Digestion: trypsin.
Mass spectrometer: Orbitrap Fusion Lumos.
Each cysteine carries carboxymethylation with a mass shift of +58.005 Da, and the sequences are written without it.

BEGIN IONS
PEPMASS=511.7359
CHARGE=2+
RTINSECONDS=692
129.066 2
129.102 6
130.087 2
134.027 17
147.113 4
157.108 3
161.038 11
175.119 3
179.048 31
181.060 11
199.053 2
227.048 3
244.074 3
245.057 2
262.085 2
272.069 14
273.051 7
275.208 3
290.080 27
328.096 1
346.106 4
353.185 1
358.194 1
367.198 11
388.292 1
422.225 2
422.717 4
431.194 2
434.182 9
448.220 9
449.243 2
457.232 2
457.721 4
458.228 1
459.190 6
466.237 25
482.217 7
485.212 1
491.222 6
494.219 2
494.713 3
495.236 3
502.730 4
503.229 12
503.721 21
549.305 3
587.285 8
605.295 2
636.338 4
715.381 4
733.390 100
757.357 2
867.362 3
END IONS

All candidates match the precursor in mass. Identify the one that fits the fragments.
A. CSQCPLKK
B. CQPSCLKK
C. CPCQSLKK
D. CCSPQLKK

CQPSCLKK, choice B. A count of matched b and y ions gives 3 for A, 8 for B, 3 for C and 3 for D.

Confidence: 99%
Peak identities:
m/z 129.102: y1-H2O
m/z 130.087: y1-NH3
m/z 134.027: a1
m/z 147.113: y1
m/z 262.085: a2
m/z 272.069: b2-H2O
m/z 273.051: b2-NH3
m/z 275.208: y2
m/z 290.080: b2
m/z 328.096: int PSC-H2O
m/z 346.106: int PSC
m/z 358.194: y6-H2O(2+)
m/z 367.198: y6(2+)
m/z 388.292: y3
m/z 422.225: y7-H2O(2+)
m/z 422.717: y7-NH3(2+)
m/z 459.190: int PSCL
m/z 502.730: parent-H2O(2+)
m/z 549.305: y4
m/z 587.285: int PSCLK
m/z 636.338: y5
m/z 715.381: y6-H2O
m/z 733.390: y6